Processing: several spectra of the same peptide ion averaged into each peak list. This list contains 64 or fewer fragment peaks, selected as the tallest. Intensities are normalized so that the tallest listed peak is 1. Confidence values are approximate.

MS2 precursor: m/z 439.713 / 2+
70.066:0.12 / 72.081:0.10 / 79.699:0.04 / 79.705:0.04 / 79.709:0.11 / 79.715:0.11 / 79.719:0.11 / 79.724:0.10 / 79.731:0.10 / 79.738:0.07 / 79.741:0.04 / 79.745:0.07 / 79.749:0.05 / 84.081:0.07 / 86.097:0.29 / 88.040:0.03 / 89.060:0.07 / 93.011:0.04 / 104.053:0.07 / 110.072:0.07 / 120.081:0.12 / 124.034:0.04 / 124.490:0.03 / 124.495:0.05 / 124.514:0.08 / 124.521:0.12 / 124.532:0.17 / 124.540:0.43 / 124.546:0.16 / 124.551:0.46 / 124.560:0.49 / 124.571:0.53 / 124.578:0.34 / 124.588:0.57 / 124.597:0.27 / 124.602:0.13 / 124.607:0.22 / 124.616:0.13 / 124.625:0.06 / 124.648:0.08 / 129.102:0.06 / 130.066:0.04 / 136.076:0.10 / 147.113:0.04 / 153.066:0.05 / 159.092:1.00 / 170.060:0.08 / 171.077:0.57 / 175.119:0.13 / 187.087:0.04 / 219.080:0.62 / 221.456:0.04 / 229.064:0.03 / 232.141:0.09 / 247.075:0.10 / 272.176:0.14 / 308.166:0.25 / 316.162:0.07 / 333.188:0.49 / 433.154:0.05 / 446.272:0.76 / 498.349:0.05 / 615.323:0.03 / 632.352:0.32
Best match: DMWITGR - 99%
Mods: none
Molecular formula: C38H59N11O11S
Intensity explained: 38%
Protein: Probable transporter YedE (yedE, P31064)
Order taken from the database: D1-M2
Peaks accounted for: {"imm. L/I": 86.097, "a(1)": 88.040, "imm. M": 104.053, "imm. W": 159.092, "y(1)": 175.119, "a(2)": 219.080, "b(2)-H2O": 229.064, "y(2)": 232.141, "b(2)": 247.075, "y(5)-NH3^2+": 308.166, "y(3)-NH3": 316.162, "y(3)": 333.188, "b(3)": 433.154, "y(4)": 446.272, "y(5)-NH3": 615.323, "y(5)": 632.352}

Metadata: Organism: Escherichia coli. Fragmentation | HCD.